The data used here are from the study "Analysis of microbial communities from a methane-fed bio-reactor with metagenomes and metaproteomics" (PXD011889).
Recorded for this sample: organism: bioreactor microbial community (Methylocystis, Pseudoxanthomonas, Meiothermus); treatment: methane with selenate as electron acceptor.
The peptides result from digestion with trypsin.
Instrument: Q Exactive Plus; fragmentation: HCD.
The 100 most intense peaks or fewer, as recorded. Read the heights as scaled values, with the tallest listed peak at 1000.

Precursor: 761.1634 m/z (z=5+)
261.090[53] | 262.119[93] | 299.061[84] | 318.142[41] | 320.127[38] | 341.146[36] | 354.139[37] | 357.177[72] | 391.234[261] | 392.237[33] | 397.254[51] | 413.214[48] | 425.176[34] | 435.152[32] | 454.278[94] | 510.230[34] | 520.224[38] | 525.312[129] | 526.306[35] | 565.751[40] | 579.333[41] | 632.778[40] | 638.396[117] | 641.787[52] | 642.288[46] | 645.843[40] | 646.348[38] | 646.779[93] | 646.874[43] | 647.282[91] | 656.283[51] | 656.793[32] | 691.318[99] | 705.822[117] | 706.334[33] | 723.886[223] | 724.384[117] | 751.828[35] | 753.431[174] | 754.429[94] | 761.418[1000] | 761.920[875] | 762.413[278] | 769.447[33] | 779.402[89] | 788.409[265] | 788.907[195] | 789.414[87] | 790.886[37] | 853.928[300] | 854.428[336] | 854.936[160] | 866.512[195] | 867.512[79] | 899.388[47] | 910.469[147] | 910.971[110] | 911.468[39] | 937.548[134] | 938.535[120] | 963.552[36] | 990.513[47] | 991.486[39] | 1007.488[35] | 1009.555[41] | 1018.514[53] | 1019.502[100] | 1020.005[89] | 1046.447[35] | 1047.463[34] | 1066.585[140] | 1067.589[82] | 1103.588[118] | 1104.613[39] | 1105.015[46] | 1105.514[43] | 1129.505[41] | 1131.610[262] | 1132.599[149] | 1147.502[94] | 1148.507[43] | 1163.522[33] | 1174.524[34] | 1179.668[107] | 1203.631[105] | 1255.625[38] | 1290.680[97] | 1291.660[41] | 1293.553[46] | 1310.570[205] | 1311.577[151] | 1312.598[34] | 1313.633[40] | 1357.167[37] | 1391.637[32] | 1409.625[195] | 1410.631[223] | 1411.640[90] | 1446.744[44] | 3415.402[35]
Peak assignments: 397.254 = y_3, 454.278 = y_4, 525.312 = y_5, 638.396 = y_6, 753.431 = y_7, 866.512 = y_8, 937.548 = y_9, 1066.585 = y_10, 1203.631 = y_11, 1290.680 = y_12, 645.843 = y_12 2+, 1446.744 = y_14, 723.886 = y_14 2+, 788.409 = y_15 2+, 853.928 = y_16 2+, 910.469 = y_17 2+, 1105.015 = y_21 2+, 320.127 = b_3, 435.152 = b_4, 899.388 = b_8, 1046.447 = b_9, 1147.502 = b_10, 1310.570 = b_11, 1409.625 = b_12, 779.402 = y_15-H2O 2+, 1129.505 = b_10-H2O, 646.779 = b_11-H2O 2+, 1391.637 = b_12-H2O, 261.090 = ME internal, 354.139 = SHE internal, 357.177 = IAGD internal, 425.176 = SHEA internal, 646.348 = y_12 2+ 13C, 647.282 = b_11-H2O 2+ 13C, 724.384 = y_14 2+ 13C, 754.429 = y_7 13C, 788.907 = y_15 2+ 13C, 789.414 = y_15 2+ 13C2, 854.428 = y_16 2+ 13C, 854.936 = y_16 2+ 13C2, 867.512 = y_8 13C, 910.971 = y_17 2+ 13C, 911.468 = y_17 2+ 13C2, 1067.589 = y_10 13C, 1105.514 = y_21 2+ 13C, 1148.507 = b_10 13C, 1311.577 = b_11 13C, 1410.631 = b_12 13C, 1411.640 = b_12 13C2
Best candidate: FGDDLVDHFTYVIAGDGC(cam)LMEGVSHEAIDLAGHLK
Confidence: 99%
Next best: nothing close
Modifications: carbamidomethylation on C18
Molecular formula: C168H253N43O54S2
Protein match: Transketolase (tkt, A0ABX6EL86)
Precursor neutral mass: 3800.781 Da
Order not fixed by the main ion series: F1-D3, L5-H8, I13-A14, G15-C18, G22-V23, H33-K35